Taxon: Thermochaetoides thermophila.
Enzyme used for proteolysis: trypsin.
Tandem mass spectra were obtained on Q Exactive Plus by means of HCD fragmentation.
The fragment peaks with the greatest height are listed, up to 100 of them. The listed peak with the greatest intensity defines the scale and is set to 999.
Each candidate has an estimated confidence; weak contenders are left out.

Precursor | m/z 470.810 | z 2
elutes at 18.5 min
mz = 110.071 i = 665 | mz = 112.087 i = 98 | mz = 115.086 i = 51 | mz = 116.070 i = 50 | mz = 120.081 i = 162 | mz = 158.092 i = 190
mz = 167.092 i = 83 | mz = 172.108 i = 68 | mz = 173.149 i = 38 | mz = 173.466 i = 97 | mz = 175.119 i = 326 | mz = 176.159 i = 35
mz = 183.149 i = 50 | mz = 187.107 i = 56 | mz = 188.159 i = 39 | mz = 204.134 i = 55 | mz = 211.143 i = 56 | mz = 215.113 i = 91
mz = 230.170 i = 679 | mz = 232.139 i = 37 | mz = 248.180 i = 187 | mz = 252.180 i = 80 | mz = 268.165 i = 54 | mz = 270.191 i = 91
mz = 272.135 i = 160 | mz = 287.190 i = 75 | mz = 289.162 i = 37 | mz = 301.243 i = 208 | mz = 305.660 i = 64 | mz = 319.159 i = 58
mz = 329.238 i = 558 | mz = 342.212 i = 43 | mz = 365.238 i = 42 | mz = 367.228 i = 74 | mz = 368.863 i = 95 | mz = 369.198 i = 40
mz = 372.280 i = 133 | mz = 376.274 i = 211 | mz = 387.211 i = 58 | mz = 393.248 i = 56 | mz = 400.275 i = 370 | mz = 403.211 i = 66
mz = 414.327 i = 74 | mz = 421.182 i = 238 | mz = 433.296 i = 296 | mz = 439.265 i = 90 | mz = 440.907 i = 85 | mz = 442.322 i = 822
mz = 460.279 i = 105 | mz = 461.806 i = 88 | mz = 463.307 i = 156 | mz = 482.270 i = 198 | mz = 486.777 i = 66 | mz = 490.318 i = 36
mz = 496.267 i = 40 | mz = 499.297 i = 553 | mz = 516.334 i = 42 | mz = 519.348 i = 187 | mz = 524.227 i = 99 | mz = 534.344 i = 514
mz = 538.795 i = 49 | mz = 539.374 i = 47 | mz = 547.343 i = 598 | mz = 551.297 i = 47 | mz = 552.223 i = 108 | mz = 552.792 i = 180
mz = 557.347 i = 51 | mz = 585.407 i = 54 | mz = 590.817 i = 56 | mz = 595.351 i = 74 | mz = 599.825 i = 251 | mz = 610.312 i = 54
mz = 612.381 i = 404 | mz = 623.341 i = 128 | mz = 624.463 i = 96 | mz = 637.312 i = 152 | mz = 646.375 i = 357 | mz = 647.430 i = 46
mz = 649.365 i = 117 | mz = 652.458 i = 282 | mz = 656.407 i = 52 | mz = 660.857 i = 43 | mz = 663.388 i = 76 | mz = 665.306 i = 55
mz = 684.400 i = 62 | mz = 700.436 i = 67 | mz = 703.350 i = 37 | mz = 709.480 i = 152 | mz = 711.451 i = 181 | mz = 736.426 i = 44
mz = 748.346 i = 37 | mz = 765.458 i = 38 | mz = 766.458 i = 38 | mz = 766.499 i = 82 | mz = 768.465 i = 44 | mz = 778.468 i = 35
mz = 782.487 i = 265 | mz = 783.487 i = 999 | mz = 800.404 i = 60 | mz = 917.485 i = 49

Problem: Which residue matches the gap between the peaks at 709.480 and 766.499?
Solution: Measured gap 57.019 versus residue mass 57.021: a match to glycine (G).

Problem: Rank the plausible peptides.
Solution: (tmt)-VIPLGGR
Certainty: secure
Close rivals: none close

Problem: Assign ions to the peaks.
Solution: [(442.32, "b2"), (230.17, "tag ion"), (329.24, "b1"), (499.30, "y5"), (612.38, "y6"), (175.12, "y1"), (652.46, "b4"), (301.24, "a1"), (482.27, "y5-NH3"), (158.09, "y1-NH3"), (272.14, "y3-NH3"), (709.48, "b5"), (112.09, "R-NH3 immonium"), (624.46, "a4"), (215.11, "y2-NH3"), (461.81, "precursor-H2O²⁺"), (766.50, "b6"), (414.33, "a2"), (595.35, "y6-NH3"), (268.17, "internal PLG"), (539.37, "b3"), (232.14, "y2"), (289.16, "y3")]

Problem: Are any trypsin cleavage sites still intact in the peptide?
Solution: Zero.

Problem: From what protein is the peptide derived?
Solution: beta-glucosidase (CTHT_0070390, G0SHK8, Chaetomium thermophilum), residues 82 to 88.

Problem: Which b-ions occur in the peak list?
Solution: b1, b2, b3, b4, b5 and b6.